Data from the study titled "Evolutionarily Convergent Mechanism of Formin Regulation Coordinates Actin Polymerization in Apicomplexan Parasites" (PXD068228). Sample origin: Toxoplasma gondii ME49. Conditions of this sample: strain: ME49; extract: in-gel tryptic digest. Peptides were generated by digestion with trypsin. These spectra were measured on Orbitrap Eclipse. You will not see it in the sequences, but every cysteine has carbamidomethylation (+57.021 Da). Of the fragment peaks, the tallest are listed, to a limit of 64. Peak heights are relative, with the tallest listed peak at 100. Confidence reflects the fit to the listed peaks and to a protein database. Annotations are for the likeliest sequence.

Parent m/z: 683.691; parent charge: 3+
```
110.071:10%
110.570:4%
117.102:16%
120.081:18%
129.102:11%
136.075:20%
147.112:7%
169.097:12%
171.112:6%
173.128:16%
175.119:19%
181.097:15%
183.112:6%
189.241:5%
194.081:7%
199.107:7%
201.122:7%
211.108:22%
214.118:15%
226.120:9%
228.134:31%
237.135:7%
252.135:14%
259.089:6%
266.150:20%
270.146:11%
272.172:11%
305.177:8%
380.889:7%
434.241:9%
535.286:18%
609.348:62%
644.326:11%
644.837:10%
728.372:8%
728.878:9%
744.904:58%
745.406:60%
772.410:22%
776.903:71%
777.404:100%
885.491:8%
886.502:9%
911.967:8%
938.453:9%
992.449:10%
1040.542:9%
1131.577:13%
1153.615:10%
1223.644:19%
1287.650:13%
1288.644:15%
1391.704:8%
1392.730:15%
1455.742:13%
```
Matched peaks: 110.071 Imm-H | 136.075 Imm-Y | 175.119 y(1) | 211.108 b(2)-17 | 228.134 b(2) | 252.135 int(PTA-18) | 266.150 int(APP) | 270.146 int(PTA) | 305.177 y(5)(2+) | 434.241 y(7)-18(2+) | 535.286 int(PTAPPA) | 609.348 y(5) | 644.326 y(11)(2+) | 728.372 y(13)(2+) | 728.878 y(13)(2+) 13C | 744.904 y(14)-64(2+) | 745.406 y(14)-64(2+) 13C | 772.410 y(6) | 776.903 y(14)(2+) | 777.404 y(14)(2+) 13C | 885.491 y(7) | 1287.650 y(11) | 1288.644 y(11) 13C | 1455.742 y(13)
Rank 1: VQPTAPPAPASM[+15.9949]LYPSLHR
Confidence: 0.90
PTMs: oxidation on M12; Chemical formula: C92H145N25O26S; Matched intensity: 67%; Bonds covered: 8 of 18; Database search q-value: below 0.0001; Species: Toxoplasma gondii; Measured neutral mass: 2048.051 Da; Order taken from the database: V1-Q2, P3-A5, P7-A8, P9-M12, P15-H18